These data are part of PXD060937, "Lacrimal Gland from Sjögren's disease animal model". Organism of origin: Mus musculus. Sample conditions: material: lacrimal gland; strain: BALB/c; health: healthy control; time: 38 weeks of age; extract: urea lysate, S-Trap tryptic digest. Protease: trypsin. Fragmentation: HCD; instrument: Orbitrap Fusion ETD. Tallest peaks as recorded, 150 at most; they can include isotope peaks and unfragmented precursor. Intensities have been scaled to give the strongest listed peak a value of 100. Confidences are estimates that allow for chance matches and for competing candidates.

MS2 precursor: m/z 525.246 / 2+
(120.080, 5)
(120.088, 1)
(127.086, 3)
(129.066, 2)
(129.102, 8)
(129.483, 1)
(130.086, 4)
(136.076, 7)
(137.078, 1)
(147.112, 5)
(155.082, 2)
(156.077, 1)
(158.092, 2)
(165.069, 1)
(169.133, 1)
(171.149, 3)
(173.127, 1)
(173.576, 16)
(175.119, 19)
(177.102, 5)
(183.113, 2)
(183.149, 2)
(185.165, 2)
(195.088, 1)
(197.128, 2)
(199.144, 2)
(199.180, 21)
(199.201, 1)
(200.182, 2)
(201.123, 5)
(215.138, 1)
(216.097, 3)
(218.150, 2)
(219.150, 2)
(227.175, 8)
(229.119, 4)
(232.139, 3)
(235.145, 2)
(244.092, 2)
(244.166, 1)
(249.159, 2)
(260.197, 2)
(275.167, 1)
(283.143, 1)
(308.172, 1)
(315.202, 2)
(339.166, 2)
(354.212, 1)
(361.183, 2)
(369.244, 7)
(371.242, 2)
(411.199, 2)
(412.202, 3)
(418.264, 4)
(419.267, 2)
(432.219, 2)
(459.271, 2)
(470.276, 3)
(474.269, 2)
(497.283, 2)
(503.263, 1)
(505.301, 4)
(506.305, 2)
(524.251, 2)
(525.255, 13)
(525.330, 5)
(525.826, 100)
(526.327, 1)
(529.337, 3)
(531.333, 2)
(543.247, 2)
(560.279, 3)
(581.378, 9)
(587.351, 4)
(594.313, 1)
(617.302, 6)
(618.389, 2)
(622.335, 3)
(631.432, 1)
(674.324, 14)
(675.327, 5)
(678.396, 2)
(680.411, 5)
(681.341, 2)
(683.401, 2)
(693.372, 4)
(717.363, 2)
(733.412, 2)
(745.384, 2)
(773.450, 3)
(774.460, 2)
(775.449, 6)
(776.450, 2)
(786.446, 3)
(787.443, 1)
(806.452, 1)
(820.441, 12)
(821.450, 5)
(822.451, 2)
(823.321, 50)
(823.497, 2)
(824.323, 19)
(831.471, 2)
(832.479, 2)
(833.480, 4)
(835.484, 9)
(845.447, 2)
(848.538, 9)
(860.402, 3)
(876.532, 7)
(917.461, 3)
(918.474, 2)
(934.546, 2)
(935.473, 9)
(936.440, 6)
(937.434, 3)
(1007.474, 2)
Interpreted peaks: 823.321 [y9] | 199.180 [a2] | 824.323 [y9 iso1] | 175.119 [y1] | 674.324 [y8] | 227.175 [b2] | 617.302 [y7] | 675.327 [y8 iso1] | 560.279 [y6] | 158.092 [y1-NH3] | 432.219 [y4] | 361.183 [y3] | 543.247 [y6-NH3] | 200.182 [a2 iso1] | 503.263 [y5]
First choice: LLC[+45.9877]GGGAAADR [firm, 99%]
Modifications: methylthio (MMTS) blocking on C3
Theoretical neutral mass: 1048.4794 Da
Backbone bonds with an ion: 8 of 10
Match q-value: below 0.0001
Protein match: Aldehyde dehydrogenase, mitochondrial (Aldh2, P47738)
Protein positions: 386-396
Taxon: Mus musculus
Order not fixed by the main ion series: A9-D10